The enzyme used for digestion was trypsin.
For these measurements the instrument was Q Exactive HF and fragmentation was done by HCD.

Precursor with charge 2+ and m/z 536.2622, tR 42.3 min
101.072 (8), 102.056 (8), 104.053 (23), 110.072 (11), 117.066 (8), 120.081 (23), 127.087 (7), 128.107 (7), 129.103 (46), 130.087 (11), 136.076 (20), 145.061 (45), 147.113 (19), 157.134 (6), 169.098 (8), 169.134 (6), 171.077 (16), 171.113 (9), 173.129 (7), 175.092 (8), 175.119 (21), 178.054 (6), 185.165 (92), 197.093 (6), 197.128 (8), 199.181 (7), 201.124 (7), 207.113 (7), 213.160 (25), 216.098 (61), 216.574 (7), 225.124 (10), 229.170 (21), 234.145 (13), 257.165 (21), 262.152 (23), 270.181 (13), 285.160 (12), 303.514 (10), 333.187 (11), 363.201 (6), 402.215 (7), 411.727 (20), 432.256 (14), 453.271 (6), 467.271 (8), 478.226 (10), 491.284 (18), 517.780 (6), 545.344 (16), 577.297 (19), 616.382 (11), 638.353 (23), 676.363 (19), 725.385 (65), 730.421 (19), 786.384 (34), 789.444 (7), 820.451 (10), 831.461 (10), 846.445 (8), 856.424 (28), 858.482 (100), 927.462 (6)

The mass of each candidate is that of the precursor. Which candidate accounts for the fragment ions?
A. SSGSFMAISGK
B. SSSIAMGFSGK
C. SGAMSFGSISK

Option: C; peptide: SGAMSFGSISK. Matched b and y ion counts: 1 for A, 1 for B and 9 for C.

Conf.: 0.99
Fragment annotation:
m/z 147.113: y1+
m/z 234.145: y2+
m/z 491.284: y5+
m/z 638.353: y6+
m/z 725.385: y7+
m/z 856.424: y8+
m/z 927.462: y9+
m/z 145.061: b2+
m/z 216.098: b3+
m/z 129.103: y1-H2O+
m/z 130.087: y1-NH3+
m/z 117.066: a2+
m/z 104.053: M immonium
m/z 120.081: F immonium